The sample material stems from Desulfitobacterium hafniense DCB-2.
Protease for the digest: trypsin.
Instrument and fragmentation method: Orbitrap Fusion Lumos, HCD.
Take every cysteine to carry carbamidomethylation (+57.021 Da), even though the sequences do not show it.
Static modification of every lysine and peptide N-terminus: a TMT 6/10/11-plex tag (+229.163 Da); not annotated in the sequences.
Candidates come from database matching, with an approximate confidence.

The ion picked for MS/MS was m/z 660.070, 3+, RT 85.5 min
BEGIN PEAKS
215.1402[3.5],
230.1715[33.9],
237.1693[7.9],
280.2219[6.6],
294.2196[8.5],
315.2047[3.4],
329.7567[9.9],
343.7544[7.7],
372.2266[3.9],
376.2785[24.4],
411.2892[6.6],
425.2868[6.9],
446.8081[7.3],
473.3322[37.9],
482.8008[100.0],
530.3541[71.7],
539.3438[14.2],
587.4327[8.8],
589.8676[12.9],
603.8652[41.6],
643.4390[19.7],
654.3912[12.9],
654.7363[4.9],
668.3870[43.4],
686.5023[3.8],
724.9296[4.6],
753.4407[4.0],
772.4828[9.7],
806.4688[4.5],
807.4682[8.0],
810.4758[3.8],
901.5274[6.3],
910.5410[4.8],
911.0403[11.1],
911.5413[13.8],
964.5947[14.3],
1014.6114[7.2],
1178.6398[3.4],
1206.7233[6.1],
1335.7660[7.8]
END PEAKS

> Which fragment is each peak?
y1 376.2785, y2 473.3322, y2^2 237.1693, y3 530.3541, y4 643.4390, y5 772.4828, y6 901.5274, y7 1014.6114, b1 587.4327, b1^2 294.2196, b2 686.5023, b2^2 343.7544, b3^2 425.2868, b4 964.5947, b4^2 482.8008, b5^2 539.3438, b6 1206.7233, b6^2 603.8652, b7 1335.7660, b7^2 668.3870, b8^2 724.9296, b9^2 753.4407, precursor-NH3^3 654.3912, cleaved tag 230.1715

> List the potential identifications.
KVYDLEEIGPK (99%)

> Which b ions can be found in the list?
b1, b2, b3, b4, b5, b6, b7, b8 and b9.

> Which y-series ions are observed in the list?
y1, y2, y3, y4, y5, y6 and y7.